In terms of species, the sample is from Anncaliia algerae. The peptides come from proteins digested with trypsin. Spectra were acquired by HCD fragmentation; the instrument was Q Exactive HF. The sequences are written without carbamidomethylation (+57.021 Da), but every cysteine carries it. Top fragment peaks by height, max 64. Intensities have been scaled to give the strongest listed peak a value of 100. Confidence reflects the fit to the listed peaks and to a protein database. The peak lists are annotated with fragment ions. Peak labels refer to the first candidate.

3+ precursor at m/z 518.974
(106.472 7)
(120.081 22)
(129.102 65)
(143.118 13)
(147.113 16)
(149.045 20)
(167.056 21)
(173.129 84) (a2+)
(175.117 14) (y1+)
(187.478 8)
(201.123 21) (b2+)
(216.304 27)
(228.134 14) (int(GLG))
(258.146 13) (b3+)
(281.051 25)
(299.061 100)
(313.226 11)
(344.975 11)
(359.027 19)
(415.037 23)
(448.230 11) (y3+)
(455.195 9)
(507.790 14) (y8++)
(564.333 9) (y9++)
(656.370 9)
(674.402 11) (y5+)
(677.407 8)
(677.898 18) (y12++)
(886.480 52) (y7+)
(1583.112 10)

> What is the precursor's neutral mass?
In daltons, 1553.900, from (m/z − 1.00728) × 3.

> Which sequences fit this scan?
SLGLGIKPDIIICR
Assignment confidence: 99%

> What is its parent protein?
CTP synthase (H312_00760, A0A059F4F8), residues 214 to 227.

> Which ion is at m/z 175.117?
It is y1+ at m/z 175.117: the last residue (R), charge 1+.

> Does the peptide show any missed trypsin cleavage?
The peptide contains none.